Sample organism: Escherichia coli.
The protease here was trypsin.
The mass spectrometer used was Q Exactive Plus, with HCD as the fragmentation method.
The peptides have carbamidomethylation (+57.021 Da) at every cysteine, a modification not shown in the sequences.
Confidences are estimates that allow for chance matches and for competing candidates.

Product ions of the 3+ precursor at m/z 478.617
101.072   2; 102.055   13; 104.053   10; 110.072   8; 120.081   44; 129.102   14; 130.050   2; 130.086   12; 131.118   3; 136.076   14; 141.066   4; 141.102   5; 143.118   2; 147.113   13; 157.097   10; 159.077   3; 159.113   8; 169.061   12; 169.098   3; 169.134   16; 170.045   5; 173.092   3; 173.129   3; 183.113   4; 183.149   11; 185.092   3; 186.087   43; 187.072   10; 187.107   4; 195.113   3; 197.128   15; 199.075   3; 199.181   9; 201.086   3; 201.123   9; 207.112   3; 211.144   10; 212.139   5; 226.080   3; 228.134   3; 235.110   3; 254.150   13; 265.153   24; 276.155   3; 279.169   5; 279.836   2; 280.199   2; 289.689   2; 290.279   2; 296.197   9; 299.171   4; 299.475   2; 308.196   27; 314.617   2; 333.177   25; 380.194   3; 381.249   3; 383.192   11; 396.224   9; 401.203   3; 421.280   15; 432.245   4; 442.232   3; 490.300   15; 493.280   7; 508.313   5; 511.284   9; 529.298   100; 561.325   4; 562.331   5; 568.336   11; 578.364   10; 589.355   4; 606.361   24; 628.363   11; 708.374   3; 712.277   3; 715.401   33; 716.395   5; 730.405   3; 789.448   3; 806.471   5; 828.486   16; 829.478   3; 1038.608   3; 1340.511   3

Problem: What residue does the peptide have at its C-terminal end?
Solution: It is lysine (K).

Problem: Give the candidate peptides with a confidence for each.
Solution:
1) ANLPPLLSVPVGEK [0.99]

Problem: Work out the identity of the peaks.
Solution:
- 102.055: E immonium
- 129.102: y1-H2O
- 130.086: y1-NH3
- 147.113: y1
- 157.097: int. VG
- 159.077: int. GE-CO
- 159.113: int. SV-CO
- 169.061: b2-NH3
- 169.098: int. SV-H2O
- 169.134: int. VP-CO
- 173.129: int. LS-CO
- 183.113: int. LS-H2O
- 183.149: int. LP-CO
- 186.087: b2
- 187.072: int. GE
- 187.107: int. SV
- 195.113: int. PP
- 197.128: int. VP
- 201.123: int. LS
- 211.144: int. LP
- 228.134: int. NL
- 254.150: int. PVG
- 265.153: y5²⁺
- 276.155: y2
- 296.197: int. VPV
- 299.171: b3
- 308.196: int. LPP
- 333.177: y3
- 383.192: int. PVGE
- 396.224: b4
- 421.280: int. LPPL
- 432.245: y4
- 493.280: b5
- 508.313: int. PPLLS
- 511.284: y5-H2O
- 529.298: y5
- 568.336: y11²⁺
- 578.364: a6
- 606.361: b6
- 628.363: y6
- 715.401: y7
- 789.448: b8-NH3
- 806.471: b8
- 828.486: y8
- 1038.608: y10

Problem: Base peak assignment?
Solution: It is y5 at m/z 529.298: the last 5 residues (PVGEK), charge 1+.

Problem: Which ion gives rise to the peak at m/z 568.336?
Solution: m/z 568.336 corresponds to y11²⁺, i.e. the last 11 residues (PPLLSVPVGEK), charge 2+.

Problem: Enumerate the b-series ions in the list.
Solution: b2, b3, b4, b5, b6 and b8.

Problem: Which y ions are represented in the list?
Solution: y1, y2, y3, y4, y5, y6, y7, y8, y10 and y11.